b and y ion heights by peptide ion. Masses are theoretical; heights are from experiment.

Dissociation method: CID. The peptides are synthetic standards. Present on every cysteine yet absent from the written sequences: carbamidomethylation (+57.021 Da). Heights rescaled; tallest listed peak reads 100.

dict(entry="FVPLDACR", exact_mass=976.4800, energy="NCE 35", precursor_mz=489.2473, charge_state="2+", ms2=[(175.119,1,"y1"),(247.144,14,"b2"),(261.110,1,"y4²⁺"),(335.150,1,"y2"),(344.197,1,"b3"),(366.179,100,"y6²⁺"),(406.187,1,"y3"),(415.713,1,"y7²⁺"),(457.281,1,"b4"),(521.214,1,"y4"),(572.308,1,"b5"),(634.298,1,"y5"),(643.345,1,"b6"),(731.350,41,"y6"),(803.376,1,"b7"),(830.419,1,"y7")])

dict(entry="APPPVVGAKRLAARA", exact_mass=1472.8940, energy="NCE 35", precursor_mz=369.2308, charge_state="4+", ms2=[(169.097,4,"b2"),(251.161,1,"y5²⁺"),(266.150,1,"b3"),(305.195,1,"y9³⁺"),(317.193,1,"y3"),(325.203,1,"b10³⁺"),(329.211,1,"y6²⁺"),(338.217,1,"y10³⁺"),(362.898,1,"b11³⁺"),(363.203,1,"b4"),(393.259,1,"y7²⁺"),(403.591,2,"y12³⁺"),(410.256,1,"b13³⁺"),(428.777,1,"y8²⁺"),(435.942,100,"y13³⁺"),(457.288,1,"y9²⁺"),(462.271,1,"b5"),(462.289,1,"b14³⁺"),(468.293,7,"y14³⁺"),(487.301,1,"b10²⁺"),(501.314,1,"y5"),(506.822,1,"y10²⁺"),(556.357,1,"y11²⁺"),(561.340,1,"b6"),(604.883,1,"y12²⁺"),(618.361,1,"b7"),(653.409,1,"y13²⁺")])

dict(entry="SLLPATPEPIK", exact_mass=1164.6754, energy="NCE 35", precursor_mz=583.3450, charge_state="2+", ms2=[(201.123,15,"b2"),(260.197,1,"y2"),(292.176,1,"y5²⁺"),(314.207,28,"b3"),(342.700,1,"y6²⁺"),(357.250,5,"y3"),(411.260,1,"b4"),(426.745,81,"y8²⁺"),(482.297,2,"b5"),(483.287,44,"y9²⁺"),(486.292,1,"y4"),(539.829,1,"y10²⁺"),(680.398,1,"b7"),(684.393,3,"y6"),(755.430,2,"y7"),(809.440,1,"b8"),(852.483,100,"y8"),(906.493,1,"b9"),(965.567,5,"y9"),(1019.577,1,"b10")])

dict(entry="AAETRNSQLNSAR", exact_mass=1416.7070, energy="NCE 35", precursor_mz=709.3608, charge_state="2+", ms2=[(246.156,1,"y2"),(272.124,1,"b3"),(333.188,3,"y3"),(373.172,1,"b4"),(445.228,26,"y8²⁺"),(447.231,7,"y4"),(529.273,8,"b5"),(543.270,3,"b10²⁺"),(560.315,24,"y5"),(573.802,100,"y10²⁺"),(586.786,1,"b11²⁺"),(638.324,5,"y11²⁺"),(643.316,20,"b6"),(688.374,10,"y6"),(730.348,2,"b7"),(775.406,11,"y7"),(858.406,13,"b8"),(889.449,14,"y8"),(971.490,16,"b9"),(1085.533,8,"b10"),(1172.565,4,"b11"),(1243.603,10,"b12")])

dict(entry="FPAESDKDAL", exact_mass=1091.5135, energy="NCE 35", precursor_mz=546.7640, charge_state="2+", ms2=[(203.139,3,"y2"),(245.128,17,"b2"),(316.166,10,"b3"),(318.166,1,"y3"),(324.664,1,"y6²⁺"),(388.185,1,"b7²⁺"),(389.185,1,"y7²⁺"),(424.703,2,"y8²⁺"),(445.208,20,"b4"),(445.698,20,"b8²⁺"),(446.261,10,"y4"),(473.230,100,"y9²⁺"),(481.217,62,"b9²⁺"),(532.240,5,"b5"),(561.288,3,"y5"),(647.267,7,"b6"),(648.320,24,"y6"),(775.362,10,"b7"),(777.362,15,"y7"),(848.400,40,"y8"),(890.389,9,"b8"),(945.452,7,"y9"),(961.426,11,"b9")])

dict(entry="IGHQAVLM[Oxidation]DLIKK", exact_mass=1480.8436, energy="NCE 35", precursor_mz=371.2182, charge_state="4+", ms2=[(130.102,2,"y3³⁺"),(138.108,1,"y2²⁺"),(147.113,3,"y1"),(154.589,1,"b3²⁺"),(171.113,2,"b2"),(206.139,1,"y5³⁺"),(218.619,1,"b4²⁺"),(251.192,6,"y4²⁺"),(254.137,1,"b5²⁺"),(255.151,1,"y6³⁺"),(275.208,1,"y2"),(292.846,4,"y7³⁺"),(303.672,2,"b6²⁺"),(308.172,2,"b3"),(349.547,4,"y9³⁺"),(360.214,3,"b7²⁺"),(382.223,3,"y6²⁺"),(388.292,5,"y3"),(392.234,1,"y10³⁺"),(433.731,1,"b8²⁺"),(436.230,3,"b4"),(437.920,2,"y11³⁺"),(438.765,14,"y7²⁺"),(456.927,100,"y12³⁺"),(488.299,8,"y8²⁺"),(491.245,10,"b9²⁺"),(501.376,7,"y4"),(507.267,4,"b5"),(523.818,3,"y9²⁺"),(587.847,2,"y10²⁺"),(604.329,1,"b11²⁺"),(606.336,1,"b6"),(616.403,1,"y5"),(656.376,1,"y11²⁺"),(668.376,1,"b12²⁺"),(719.420,1,"b7"),(763.438,1,"y6"),(876.522,1,"y7"),(981.482,1,"b9"),(1094.566,1,"b10")])

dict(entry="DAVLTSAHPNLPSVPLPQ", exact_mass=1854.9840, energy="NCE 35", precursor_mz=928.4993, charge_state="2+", ms2=[(286.140,1,"b3"),(357.213,1,"y3"),(399.224,1,"b4"),(454.266,49,"y4"),(500.271,1,"b5"),(503.751,1,"b10²⁺"),(553.334,5,"y5"),(560.293,1,"b11²⁺"),(587.304,1,"b6"),(608.820,1,"b12²⁺"),(635.351,1,"y12²⁺"),(640.366,1,"y6"),(652.336,1,"b13²⁺"),(658.341,1,"b7"),(678.867,1,"y13²⁺"),(701.870,1,"b14²⁺"),(729.391,1,"y14²⁺"),(737.419,25,"y7"),(750.396,3,"b15²⁺"),(785.933,2,"y15²⁺"),(795.400,4,"b8"),(806.938,4,"b16²⁺"),(835.467,1,"y16²⁺"),(850.503,2,"y8"),(855.465,6,"b17²⁺"),(870.986,3,"y17²⁺"),(892.452,1,"b9"),(964.546,1,"y9"),(1006.495,2,"b10"),(1061.599,4,"y10"),(1119.579,34,"b11"),(1198.658,2,"y11"),(1216.632,1,"b12"),(1269.695,1,"y12"),(1303.664,5,"b13"),(1356.727,2,"y13"),(1402.733,100,"b14"),(1457.775,1,"y14"),(1499.785,1,"b15"),(1570.859,1,"y15"),(1612.869,40,"b16"),(1709.922,1,"b17")])

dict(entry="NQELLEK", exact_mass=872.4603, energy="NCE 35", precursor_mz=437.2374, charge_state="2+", ms2=[(147.113,6,"y1"),(243.109,30,"b2"),(251.665,1,"y4²⁺"),(276.155,11,"y2"),(372.151,8,"b3"),(380.216,14,"y6²⁺"),(389.239,15,"y3"),(485.235,6,"b4"),(502.324,22,"y4"),(598.320,5,"b5"),(631.366,100,"y5"),(727.362,6,"b6"),(759.425,3,"y6")])

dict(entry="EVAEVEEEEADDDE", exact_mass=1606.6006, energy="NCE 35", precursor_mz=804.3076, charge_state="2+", ms2=[(229.118,1,"b2"),(263.087,3,"y2"),(300.155,3,"b3"),(378.114,6,"y3"),(429.198,9,"b4"),(493.141,12,"y4"),(528.266,20,"b5"),(564.178,17,"y5"),(657.309,43,"b6"),(693.221,26,"y6"),(786.352,100,"b7"),(822.264,15,"y7"),(915.394,28,"b8"),(951.306,22,"y8"),(1044.437,35,"b9"),(1080.349,25,"y9"),(1115.474,27,"b10"),(1179.417,15,"y10"),(1230.501,16,"b11"),(1308.460,6,"y11"),(1345.528,9,"b12"),(1379.497,1,"y12"),(1460.555,10,"b13")])